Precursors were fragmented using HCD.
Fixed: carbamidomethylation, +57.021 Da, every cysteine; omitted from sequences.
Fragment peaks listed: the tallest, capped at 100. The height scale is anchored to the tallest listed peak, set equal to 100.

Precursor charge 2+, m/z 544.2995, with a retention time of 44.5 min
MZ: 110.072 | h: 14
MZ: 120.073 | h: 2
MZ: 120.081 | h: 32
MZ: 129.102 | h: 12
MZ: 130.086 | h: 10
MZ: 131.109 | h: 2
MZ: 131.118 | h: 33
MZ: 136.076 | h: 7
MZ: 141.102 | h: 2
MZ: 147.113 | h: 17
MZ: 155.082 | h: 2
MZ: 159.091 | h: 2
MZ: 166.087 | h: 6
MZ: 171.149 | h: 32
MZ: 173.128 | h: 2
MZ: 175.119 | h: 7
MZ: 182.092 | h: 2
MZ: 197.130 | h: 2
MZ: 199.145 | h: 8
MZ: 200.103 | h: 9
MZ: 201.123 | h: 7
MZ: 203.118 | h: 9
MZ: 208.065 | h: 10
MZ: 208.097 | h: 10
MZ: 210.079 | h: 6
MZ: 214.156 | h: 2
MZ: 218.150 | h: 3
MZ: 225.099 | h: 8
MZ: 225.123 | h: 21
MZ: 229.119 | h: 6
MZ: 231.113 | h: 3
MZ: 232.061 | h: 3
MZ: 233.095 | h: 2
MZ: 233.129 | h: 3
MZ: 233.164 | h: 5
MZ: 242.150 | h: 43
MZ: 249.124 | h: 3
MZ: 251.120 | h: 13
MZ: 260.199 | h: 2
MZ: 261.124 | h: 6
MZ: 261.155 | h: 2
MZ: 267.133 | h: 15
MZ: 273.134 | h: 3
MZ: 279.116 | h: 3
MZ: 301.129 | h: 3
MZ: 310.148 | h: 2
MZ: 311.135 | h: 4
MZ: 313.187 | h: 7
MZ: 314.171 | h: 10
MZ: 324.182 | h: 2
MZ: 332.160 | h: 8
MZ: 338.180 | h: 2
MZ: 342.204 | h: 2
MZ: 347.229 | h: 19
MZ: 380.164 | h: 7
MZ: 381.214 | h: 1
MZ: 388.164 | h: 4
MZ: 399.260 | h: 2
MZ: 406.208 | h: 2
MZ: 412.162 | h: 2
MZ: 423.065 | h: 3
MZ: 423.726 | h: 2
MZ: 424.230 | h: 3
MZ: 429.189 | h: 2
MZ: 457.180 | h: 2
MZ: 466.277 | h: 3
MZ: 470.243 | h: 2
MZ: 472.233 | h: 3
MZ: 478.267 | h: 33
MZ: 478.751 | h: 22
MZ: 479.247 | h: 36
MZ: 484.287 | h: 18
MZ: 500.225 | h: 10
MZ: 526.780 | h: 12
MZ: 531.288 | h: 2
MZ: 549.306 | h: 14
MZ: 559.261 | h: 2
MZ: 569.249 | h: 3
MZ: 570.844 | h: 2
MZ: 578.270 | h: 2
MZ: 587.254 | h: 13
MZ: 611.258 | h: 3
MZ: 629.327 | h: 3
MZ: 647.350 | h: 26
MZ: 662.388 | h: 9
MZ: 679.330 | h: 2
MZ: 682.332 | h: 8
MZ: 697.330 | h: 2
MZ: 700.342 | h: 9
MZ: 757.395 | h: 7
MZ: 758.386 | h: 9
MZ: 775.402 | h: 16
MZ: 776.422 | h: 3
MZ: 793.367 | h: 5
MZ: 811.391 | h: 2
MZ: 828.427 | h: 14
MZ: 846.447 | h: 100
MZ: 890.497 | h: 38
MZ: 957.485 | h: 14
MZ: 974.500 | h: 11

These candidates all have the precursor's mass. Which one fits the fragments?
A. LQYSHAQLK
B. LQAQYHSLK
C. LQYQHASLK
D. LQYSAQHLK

B = LQAQYHSLK. b and y ions matched: 7 for A, 12 for B, 7 for C and 6 for D.

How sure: 0.99
Ion assignments:
H immonium 110.072
y(1)-H2O 129.102
y(1)-NH3 130.086
Y immonium 136.076
y(1) 147.113
internal SL-CO 173.128
internal QA 200.103
internal SL 201.123
a(2) 214.156
internal HS 225.099
b(2)-NH3 225.123
b(2) 242.150
y(2) 260.199
internal YH-CO 273.134
internal YH 301.129
b(3) 313.187
y(5)^2 324.182
internal HSL 338.180
y(3) 347.229
internal YHS 388.164
y(7)^2 423.726
internal QYH 429.189
y(4)-H2O 466.277
y(8)-H2O^2 478.751
y(8)-NH3^2 479.247
y(4) 484.287
internal AQYH 500.225
y(5) 647.350
y(6)-H2O 757.395
y(6)-NH3 758.386
y(6) 775.402
y(7) 846.447
y(8)-NH3 957.485
y(8) 974.500